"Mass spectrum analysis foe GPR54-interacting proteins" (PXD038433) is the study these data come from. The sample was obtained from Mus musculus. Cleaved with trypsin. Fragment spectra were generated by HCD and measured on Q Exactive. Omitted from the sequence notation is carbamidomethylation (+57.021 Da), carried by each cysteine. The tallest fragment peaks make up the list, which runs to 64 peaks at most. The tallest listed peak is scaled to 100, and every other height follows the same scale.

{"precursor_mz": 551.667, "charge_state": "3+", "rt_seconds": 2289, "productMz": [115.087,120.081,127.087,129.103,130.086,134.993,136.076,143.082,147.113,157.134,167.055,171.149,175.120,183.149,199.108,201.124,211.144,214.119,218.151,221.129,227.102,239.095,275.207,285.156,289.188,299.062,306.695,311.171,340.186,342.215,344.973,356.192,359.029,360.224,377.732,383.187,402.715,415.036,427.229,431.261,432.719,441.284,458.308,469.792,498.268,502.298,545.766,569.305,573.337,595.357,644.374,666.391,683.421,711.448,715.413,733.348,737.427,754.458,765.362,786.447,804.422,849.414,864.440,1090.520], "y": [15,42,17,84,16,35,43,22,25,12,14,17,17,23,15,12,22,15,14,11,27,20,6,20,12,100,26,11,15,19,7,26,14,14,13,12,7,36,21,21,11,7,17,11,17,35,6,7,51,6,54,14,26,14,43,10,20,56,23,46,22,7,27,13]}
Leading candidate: KAAVAK(carb)AAIAAAAAAAAAK
Confidence: favoured
Lower-ranked matches: (carb)-KAAVAKAAIAAAAAAAAAK (outside chance)
Localization is not certain.
Source protein: Large ribosomal subunit protein eL14 (Rpl14, Q9CR57); Position in protein: 142-160; Neutral mass: 1651.979 Da
What each peak is, assuming the first:
  127.087 b3-18^2+
  129.103 y1-18
  130.086 y1-17
  147.113 y1
  201.124 y2-17
  214.119 int. AAA
  218.151 y2
  285.156 int. AAAA
  289.188 y3
  306.695 b6^2+
  342.215 b7^2+
  360.224 y4
  377.732 b8^2+
  431.261 y5
  441.284 b5
  469.792 b10^2+
  502.298 y6
  573.337 y7
  595.357 b6-17
  644.374 y8
  666.391 b7-17
  683.421 b7
  715.413 y9
  737.427 b8-17
  754.458 b8
  786.447 y10